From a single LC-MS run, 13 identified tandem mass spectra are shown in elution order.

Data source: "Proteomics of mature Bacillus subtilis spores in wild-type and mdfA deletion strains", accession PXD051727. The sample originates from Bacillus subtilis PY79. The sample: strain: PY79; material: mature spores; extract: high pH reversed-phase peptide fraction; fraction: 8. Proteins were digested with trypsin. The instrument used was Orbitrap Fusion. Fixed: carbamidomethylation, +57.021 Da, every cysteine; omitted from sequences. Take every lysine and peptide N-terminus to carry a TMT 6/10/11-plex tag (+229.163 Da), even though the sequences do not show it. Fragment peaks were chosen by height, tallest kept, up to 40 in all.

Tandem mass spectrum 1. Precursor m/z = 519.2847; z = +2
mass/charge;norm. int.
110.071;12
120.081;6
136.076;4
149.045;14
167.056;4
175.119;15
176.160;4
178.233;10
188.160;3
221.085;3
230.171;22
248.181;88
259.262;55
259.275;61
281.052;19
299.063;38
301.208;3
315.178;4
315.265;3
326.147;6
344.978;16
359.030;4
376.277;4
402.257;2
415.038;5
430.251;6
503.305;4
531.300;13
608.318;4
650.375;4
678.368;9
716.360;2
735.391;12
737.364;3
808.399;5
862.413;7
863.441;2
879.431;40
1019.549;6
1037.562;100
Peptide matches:
* AETFGQR (fairly high, 90%)
Theoretical neutral mass: 1036.5504 Da | Bonds covered: 6 of 6 | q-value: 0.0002
Peak annotations:
175.119 → y1
608.318 → y5
737.364 → y6
301.208 → b1
430.251 → b2
531.300 → b3
678.368 → b4
735.391 → b5
863.441 → b6
402.257 → a2
503.305 → a3
650.375 → a4
1037.562 → precursor
120.081 → immonium F
230.171 → whole tag

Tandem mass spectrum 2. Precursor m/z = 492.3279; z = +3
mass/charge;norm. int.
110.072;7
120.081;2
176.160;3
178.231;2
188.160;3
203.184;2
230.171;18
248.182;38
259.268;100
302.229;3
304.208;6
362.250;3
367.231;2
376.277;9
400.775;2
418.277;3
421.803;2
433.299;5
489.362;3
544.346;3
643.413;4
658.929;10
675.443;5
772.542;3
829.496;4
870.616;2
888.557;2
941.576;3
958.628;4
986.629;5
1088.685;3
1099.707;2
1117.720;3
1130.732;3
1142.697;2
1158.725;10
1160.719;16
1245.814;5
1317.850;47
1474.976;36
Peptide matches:
* GGKVWIK (fairly high, 90%)
Theoretical neutral mass: 1473.9640 Da | Bonds covered: 3 of 6 | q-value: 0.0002
Peak annotations:
376.277 → y1
489.362 → y2
675.443 → y3
400.775 → b4²⁺
986.629 → b5
1099.707 → b6
958.628 → a5
1474.976 → precursor
230.171 → whole tag

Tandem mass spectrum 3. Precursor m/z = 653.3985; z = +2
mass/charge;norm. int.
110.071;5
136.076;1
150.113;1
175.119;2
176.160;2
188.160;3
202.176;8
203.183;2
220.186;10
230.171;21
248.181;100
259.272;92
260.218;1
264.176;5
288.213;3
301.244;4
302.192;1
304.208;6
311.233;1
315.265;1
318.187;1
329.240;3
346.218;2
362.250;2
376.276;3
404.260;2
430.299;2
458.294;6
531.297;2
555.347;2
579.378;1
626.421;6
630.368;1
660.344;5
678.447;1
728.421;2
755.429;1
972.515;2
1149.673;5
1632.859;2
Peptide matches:
* WNVVTTK (fairly high, 90%)
Theoretical neutral mass: 1304.7858 Da | Bonds covered: 2 of 6 | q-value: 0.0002
Peak annotations:
376.276 → y1
728.421 → b4
230.171 → whole tag

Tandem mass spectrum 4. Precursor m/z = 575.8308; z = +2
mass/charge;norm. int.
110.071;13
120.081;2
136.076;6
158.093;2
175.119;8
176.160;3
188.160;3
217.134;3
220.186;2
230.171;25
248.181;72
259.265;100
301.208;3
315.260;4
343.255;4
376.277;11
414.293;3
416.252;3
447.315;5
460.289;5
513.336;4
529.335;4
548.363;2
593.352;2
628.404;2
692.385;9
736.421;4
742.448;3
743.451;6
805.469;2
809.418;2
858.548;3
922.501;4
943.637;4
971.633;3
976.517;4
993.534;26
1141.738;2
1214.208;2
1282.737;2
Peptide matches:
* WLVNYAR (fairly high, 90%)
Theoretical neutral mass: 1149.6498 Da | Bonds covered: 5 of 6 | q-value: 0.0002
Peak annotations:
175.119 → y1
416.252 → b1
529.335 → b2
628.404 → b3
742.448 → b4
158.093 → y1-NH3
136.076 → immonium Y
230.171 → whole tag

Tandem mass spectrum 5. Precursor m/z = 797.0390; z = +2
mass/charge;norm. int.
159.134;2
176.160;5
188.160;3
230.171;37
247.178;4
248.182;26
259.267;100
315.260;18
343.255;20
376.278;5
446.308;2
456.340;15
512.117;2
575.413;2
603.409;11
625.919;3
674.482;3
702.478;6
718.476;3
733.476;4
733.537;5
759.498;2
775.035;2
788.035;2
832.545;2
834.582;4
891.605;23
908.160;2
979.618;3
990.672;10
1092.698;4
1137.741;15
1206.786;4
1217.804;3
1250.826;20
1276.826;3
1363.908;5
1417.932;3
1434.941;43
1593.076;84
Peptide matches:
* ILFVGTKK (high, 99%)
Theoretical neutral mass: 1592.0634 Da | Bonds covered: 7 of 7 | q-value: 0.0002
Peak annotations:
376.278 → y1
733.537 → y2
834.582 → y3
891.605 → y4
446.308 → y4²⁺
990.672 → y5
1137.741 → y6
1250.826 → y7
625.919 → y7²⁺
343.255 → b1
456.340 → b2
603.409 → b3
702.478 → b4
759.498 → b5
1217.804 → b7
315.260 → a1
575.413 → a3
674.482 → a4
788.035 → precursor-H2O²⁺
1593.076 → precursor
230.171 → whole tag

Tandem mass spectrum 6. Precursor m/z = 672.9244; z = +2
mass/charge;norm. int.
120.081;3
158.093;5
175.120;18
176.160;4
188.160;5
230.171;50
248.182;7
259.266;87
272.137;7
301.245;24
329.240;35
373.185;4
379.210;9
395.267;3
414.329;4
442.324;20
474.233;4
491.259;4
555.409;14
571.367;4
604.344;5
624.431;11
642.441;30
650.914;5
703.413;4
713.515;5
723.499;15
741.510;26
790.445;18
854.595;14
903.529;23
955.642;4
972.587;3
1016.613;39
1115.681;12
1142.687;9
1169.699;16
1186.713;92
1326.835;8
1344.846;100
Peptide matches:
* VILSVITTNR (high, 99%)
Theoretical neutral mass: 1343.8339 Da | Bonds covered: 8 of 9 | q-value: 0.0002
Peak annotations:
175.120 → y1
491.259 → y4
604.344 → y5
703.413 → y6
790.445 → y7
903.529 → y8
1016.613 → y9
329.240 → b1
442.324 → b2
555.409 → b3
642.441 → b4
741.510 → b5
854.595 → b6
955.642 → b7
158.093 → y1-NH3
272.137 → y2-NH3
373.185 → y3-NH3
474.233 → y4-NH3
624.431 → b4-H2O
723.499 → b5-H2O
301.245 → a1
414.329 → a2
713.515 → a5
1344.846 → precursor
230.171 → whole tag

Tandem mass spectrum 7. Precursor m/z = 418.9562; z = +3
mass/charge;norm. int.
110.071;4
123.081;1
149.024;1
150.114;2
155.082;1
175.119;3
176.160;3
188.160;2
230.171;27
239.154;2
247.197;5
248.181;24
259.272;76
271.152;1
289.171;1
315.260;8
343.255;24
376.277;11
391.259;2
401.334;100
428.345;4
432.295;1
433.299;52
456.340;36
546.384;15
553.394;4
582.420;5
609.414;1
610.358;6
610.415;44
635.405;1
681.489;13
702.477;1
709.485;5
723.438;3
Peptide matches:
* LLPGVLGK (high, 99%)
Theoretical neutral mass: 1253.8477 Da | Bonds covered: 7 of 7 | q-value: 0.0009
Peak annotations:
376.277 → y1
433.299 → y2
546.384 → y3
702.477 → y5
343.255 → b1
456.340 → b2
553.394 → b3
610.415 → b4
709.485 → b5
315.260 → a1
428.345 → a2
582.420 → a4
681.489 → a5
155.082 → internal-PG
230.171 → whole tag

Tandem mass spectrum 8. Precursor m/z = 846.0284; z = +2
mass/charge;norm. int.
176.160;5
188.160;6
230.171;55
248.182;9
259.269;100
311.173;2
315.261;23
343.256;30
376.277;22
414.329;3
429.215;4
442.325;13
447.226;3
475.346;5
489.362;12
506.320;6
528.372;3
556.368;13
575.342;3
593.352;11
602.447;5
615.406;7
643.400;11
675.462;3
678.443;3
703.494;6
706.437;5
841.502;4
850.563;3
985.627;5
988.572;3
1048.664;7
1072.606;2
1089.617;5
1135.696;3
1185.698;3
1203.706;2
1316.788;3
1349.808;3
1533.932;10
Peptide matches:
* IVNSPTFTIIK (high, 99%)
Theoretical neutral mass: 1690.0435 Da | Bonds covered: 9 of 10 | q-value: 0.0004
Peak annotations:
376.277 → y1
489.362 → y2
602.447 → y3
703.494 → y4
850.563 → y5
1048.664 → y7
1135.696 → y8
343.256 → b1
442.325 → b2
556.368 → b3
643.400 → b4
841.502 → b6
988.572 → b7
1089.617 → b8
315.261 → a1
414.329 → a2
528.372 → a3
615.406 → a4
447.226 → internal-PTFT
230.171 → whole tag
Probably mixed in: LYSLPNVTVVK [z=2] - y2 475.346, b2 506.320, b3 593.352, y4 675.462, b4 706.437, y7 985.627

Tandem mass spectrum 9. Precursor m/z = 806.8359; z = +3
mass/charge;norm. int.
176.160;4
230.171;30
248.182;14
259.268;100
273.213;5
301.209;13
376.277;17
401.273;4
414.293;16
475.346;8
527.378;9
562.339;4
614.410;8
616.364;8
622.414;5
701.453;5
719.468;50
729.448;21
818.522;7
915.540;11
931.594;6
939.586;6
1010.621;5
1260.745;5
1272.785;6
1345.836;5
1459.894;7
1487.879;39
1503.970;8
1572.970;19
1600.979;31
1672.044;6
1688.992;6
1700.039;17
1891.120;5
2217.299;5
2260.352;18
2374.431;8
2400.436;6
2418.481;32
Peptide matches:
* ALISVSDKTNLVPFVK (high, 99%)
Theoretical neutral mass: 2417.4866 Da | Bonds covered: 11 of 15 | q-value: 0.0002
Peak annotations:
376.277 → y1
475.346 → y2
622.414 → y3
719.468 → y4
1503.970 → y9
301.209 → b1
414.293 → b2
527.378 → b3
614.410 → b4
915.540 → b7
1487.879 → b10
1600.979 → b11
1700.039 → b12
701.453 → y4-H2O
1688.992 → y11-NH3
273.213 → a1
1459.894 → a10
1572.970 → a11
1672.044 → a12
230.171 → whole tag

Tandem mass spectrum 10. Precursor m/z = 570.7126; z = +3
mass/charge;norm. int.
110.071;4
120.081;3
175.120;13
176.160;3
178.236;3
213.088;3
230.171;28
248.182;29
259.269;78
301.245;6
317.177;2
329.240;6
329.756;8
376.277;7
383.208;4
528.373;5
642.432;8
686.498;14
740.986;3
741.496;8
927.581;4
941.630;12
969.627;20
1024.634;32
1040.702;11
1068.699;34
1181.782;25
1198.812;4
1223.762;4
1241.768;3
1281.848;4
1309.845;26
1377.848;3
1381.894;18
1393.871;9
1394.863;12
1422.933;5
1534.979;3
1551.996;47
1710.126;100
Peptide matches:
* VKPWVIQLLR (high, 99%)
Theoretical neutral mass: 1709.1122 Da | Bonds covered: 9 of 9 | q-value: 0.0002
Peak annotations:
175.120 → y1
642.432 → y5
741.496 → y6
927.581 → y7
1024.634 → y8
1381.894 → y9
329.240 → b1
686.498 → b2
969.627 → b4
1068.699 → b5
1181.782 → b6
1309.845 → b7
1422.933 → b8
301.245 → a1
1040.702 → a5
1281.848 → a7
1710.126 → precursor
383.208 → internal-PWV
230.171 → whole tag

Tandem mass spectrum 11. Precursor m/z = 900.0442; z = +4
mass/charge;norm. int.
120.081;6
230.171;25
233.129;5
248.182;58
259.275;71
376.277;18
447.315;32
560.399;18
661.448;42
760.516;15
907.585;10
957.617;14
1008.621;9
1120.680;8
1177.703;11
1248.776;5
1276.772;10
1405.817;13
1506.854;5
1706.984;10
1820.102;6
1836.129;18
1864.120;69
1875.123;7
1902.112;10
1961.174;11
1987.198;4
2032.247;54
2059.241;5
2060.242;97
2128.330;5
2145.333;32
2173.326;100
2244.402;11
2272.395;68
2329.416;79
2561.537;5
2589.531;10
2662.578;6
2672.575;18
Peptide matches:
* IKQEYGVETKPVIVGPYTFVTLAK (high, 99%)
Theoretical neutral mass: 3596.1405 Da | Bonds covered: 19 of 23 | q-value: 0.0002
Peak annotations:
376.277 → y1
447.315 → y2
560.399 → y3
661.448 → y4
760.516 → y5
907.585 → y6
957.617 → b4
1120.680 → b5
1177.703 → b6
1276.772 → b7
1405.817 → b8
1506.854 → b9
1864.120 → b10
1961.174 → b11
2060.242 → b12
2173.326 → b13
2272.395 → b14
2329.416 → b15
2589.531 → b17
2672.575 → b18-H2O
1248.776 → a7
1836.129 → a10
2032.247 → a12
2145.333 → a13
2244.402 → a14
2561.537 → a17
120.081 → immonium F
230.171 → whole tag

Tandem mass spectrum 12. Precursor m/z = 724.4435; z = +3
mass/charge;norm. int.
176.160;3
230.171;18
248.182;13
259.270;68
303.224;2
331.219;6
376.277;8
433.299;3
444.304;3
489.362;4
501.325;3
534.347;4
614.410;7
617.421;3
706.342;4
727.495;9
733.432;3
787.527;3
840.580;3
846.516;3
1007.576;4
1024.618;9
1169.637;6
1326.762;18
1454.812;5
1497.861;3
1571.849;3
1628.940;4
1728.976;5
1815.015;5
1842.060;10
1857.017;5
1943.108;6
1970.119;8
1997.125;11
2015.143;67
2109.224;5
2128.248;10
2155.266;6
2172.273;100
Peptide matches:
* ITGIILSSPCLGLQIK (fairly high, 90%)
Theoretical neutral mass: 2170.3165 Da | Bonds covered: 9 of 15 | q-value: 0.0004
Peak annotations:
376.277 → y1
489.362 → y2
617.421 → y3
787.527 → y5
444.304 → b2
501.325 → b3
614.410 → b4
727.495 → b5
840.580 → b6
230.171 → whole tag

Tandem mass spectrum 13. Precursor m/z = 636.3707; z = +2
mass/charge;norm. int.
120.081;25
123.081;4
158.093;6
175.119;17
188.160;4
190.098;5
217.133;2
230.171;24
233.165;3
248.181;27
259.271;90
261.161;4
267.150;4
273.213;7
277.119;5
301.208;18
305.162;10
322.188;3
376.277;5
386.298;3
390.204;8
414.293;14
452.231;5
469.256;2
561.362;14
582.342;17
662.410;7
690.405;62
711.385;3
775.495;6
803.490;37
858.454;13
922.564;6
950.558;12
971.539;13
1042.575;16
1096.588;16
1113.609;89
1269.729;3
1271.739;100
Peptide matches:
* AIFELFFR (high, 99%)
Theoretical neutral mass: 1270.7277 Da | Bonds covered: 7 of 7 | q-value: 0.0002
Peak annotations:
175.119 → y1
322.188 → y2
469.256 → y3
582.342 → y4
711.385 → y5
858.454 → y6
971.539 → y7
301.208 → b1
414.293 → b2
561.362 → b3
690.405 → b4
803.490 → b5
950.558 → b6
158.093 → y1-NH3
305.162 → y2-NH3
452.231 → y3-NH3
273.213 → a1
386.298 → a2
662.410 → a4
775.495 → a5
922.564 → a6
1271.739 → precursor
390.204 → internal-IFE
120.081 → immonium F
230.171 → whole tag